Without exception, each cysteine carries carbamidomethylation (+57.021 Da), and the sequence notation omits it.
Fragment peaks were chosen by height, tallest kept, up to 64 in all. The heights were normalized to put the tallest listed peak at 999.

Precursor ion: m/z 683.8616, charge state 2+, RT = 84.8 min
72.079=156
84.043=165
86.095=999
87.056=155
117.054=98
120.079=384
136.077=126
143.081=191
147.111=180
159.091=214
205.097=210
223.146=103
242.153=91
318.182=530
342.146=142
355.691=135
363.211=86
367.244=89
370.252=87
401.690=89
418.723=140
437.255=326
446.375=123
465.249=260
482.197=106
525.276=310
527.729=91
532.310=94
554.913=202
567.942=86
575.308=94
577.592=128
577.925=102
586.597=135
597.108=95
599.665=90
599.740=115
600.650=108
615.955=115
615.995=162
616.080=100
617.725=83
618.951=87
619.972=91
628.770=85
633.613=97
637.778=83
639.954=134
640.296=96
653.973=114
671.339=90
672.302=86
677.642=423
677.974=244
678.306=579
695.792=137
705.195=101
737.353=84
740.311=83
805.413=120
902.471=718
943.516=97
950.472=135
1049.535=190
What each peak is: 147.11 [y1 +K]; 532.31 [y5]; 805.41 [y7 +SW]; 902.47 [y8 +P]; 1049.54 [y9 +F]; 525.28 [y9²⁺]; 205.10 [b2 +FG]; 318.18 [b3 +I]; 465.25 [b4 +F]; 437.26 [a4]; 86.10 [L/I immonium]; 120.08 [F immonium]; 159.09 [W immonium]
Suggested sequence: FGIFPSWGLSQK - 99%
Elemental formula: C67H95N15O16 | Calculated monoisotopic mass: 1365.7081 Da | Mass error: +0.4 ppm | Share of listed intensity explained: 41% | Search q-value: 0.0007 | Stretches of unproven order: F1-G2, S6-W7, G8-Q11

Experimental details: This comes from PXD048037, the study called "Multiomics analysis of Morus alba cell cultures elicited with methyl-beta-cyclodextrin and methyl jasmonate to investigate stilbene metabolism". Sample organism: Morus alba. Sample conditions: material: suspension culture cells; extract: total protein, phenol extraction, tryptic digest; treatment: control (unelicited); time: 24 h. The protease here was trypsin. Measured on 6550 iFunnel Q-TOF LC/MS (CID).